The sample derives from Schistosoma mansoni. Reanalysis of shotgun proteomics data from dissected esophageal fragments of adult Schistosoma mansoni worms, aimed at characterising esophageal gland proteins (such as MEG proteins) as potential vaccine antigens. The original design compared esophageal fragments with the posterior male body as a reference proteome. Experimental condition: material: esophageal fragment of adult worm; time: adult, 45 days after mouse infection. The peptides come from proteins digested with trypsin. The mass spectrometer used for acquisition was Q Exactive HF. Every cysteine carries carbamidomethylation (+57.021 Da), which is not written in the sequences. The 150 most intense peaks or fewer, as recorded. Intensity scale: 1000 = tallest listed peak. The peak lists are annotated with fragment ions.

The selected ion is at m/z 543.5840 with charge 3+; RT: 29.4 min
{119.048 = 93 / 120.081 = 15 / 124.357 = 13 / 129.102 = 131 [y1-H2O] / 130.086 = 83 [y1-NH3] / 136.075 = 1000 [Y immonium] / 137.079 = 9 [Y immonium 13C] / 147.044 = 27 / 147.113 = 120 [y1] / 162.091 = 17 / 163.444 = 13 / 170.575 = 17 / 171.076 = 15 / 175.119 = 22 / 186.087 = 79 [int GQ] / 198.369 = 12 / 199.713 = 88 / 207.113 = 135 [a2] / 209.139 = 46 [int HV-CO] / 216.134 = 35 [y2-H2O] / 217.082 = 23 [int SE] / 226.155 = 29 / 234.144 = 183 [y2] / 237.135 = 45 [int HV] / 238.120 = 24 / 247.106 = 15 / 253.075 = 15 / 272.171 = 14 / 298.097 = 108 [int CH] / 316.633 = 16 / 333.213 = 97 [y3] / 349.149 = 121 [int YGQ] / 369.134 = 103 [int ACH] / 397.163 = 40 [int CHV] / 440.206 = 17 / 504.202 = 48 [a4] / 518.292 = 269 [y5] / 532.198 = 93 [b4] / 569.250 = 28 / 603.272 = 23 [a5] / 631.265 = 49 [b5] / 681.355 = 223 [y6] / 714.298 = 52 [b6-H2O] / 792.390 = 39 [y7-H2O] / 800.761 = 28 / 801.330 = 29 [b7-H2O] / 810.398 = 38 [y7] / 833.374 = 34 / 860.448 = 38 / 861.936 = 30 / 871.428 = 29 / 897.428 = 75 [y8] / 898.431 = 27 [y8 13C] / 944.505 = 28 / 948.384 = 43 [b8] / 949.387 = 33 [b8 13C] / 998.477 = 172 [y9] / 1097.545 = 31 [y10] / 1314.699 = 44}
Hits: {"YACHVTSEYGQVSK": "99%"}
Molecular formula: C70H105N19O24S | Mass error: +0.1 ppm | Matched intensity: 83% | Bond coverage: 9 of 13 | Source protein: Hemicentin-1 (A0A5K4FDL1) | Position in protein: 1908-1921 | Measured neutral mass: 1627.730 Da | Residues whose order the peaks leave open: Y1-H4, G10-Q11